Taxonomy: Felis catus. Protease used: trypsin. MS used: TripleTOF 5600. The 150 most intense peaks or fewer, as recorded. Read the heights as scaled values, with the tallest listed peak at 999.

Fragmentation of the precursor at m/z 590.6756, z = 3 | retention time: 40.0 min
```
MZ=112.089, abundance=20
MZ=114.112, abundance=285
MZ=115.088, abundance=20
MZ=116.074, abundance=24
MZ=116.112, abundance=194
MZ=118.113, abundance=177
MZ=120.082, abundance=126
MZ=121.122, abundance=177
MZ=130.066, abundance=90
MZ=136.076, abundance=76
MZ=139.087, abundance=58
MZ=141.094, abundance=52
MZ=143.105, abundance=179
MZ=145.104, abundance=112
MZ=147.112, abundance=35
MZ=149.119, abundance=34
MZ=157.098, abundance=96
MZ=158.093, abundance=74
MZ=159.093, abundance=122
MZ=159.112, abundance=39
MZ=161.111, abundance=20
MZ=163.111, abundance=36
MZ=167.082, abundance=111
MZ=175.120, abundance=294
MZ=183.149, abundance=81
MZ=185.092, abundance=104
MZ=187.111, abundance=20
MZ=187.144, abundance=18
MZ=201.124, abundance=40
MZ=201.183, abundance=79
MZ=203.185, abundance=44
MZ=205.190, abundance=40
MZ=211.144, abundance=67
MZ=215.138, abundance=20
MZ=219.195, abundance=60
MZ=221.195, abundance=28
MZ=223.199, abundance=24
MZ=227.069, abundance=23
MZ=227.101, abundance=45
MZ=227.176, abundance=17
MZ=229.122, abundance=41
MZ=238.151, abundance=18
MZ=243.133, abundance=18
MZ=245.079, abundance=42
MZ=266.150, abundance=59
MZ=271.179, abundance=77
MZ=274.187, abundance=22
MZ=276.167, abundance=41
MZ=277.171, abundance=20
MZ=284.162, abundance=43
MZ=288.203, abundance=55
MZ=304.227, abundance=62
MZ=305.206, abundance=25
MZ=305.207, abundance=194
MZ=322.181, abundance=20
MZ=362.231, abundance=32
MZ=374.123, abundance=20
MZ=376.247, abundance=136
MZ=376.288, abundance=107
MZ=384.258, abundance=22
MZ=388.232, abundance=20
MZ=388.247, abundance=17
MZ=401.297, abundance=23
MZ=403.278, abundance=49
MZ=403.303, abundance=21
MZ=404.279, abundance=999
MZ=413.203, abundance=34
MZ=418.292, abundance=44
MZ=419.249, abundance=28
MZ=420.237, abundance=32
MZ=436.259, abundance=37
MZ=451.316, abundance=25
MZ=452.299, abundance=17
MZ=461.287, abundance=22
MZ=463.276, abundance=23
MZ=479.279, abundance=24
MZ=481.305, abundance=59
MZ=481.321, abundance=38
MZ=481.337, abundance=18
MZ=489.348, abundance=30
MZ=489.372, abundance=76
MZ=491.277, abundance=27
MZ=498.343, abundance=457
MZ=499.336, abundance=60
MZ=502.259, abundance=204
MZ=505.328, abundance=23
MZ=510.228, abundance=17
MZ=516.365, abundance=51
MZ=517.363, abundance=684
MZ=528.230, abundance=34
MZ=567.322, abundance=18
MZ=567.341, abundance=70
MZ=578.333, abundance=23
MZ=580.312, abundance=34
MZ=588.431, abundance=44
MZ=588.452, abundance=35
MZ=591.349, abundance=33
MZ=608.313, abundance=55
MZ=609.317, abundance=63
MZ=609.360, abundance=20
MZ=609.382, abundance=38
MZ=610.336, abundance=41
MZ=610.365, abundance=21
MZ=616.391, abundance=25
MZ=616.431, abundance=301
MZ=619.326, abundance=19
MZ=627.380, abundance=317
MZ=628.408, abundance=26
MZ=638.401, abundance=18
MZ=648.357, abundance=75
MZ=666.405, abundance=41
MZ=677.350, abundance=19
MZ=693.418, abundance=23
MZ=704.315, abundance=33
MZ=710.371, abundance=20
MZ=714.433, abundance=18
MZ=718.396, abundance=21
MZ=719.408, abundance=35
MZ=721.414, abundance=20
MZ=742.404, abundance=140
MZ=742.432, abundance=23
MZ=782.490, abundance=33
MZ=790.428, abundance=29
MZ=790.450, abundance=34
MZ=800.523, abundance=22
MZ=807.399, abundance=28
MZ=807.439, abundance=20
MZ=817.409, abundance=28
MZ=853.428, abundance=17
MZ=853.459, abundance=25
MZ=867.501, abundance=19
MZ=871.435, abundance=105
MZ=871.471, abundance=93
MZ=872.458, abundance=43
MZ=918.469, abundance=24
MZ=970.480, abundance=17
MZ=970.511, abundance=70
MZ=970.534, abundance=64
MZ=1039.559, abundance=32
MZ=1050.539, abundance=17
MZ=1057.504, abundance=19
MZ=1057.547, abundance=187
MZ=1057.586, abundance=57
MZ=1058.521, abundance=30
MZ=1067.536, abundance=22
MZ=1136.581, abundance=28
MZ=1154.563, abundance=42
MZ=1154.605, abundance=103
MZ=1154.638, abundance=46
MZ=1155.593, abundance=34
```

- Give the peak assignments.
  y1 +R = 175.120 | y2 +L = 288.203 | y4 +PL = 498.343 | y5 +E = 627.380 | y6 +D = 742.404 | y7 +E = 871.435 | y8 +V = 970.511 | y9 +S = 1057.547 | y10 +P = 1154.605 | b1 +[iTRAQ8plex]-V = 404.279 | b2 +L = 517.363 | b3 +V = 616.431 | b5 +PS = 800.523 | y1-NH3 = 158.093 | y2-NH3 = 271.179 | y3-NH3 = 384.258 | y4-NH3 = 481.321 | y5-H2O = 609.382 | y5-NH3 = 610.365 | y7-H2O = 853.428 | y9-H2O = 1039.559 | y10-H2O = 1136.581 | b5-H2O = 782.490 | a1 = 376.288 | a2 = 489.372 | a3 = 588.431 | int. PS-CO = 157.098 | int. PS-H2O = 167.082 | int. PL-CO = 183.149 | int. PS = 185.092 | int. PL = 211.144 | int. EP = 227.101 | int. LL = 227.176 | int. VPS-H2O = 266.150 | int. VPS = 284.162 | int. PSVE = 413.203 | int. PSVED = 528.230 | reporter ion = 114.112 | reporter ion = 116.112 | reporter ion = 118.113 | reporter ion = 121.122

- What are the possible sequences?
  1. [iTRAQ8plex]-VLVPSVEDEPLLR (0.99)

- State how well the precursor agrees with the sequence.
  theoretical_mz=590.6820; error=-10.8 ppm.

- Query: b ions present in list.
  b1, b2, b3 and b5.

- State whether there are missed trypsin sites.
  Count: 0.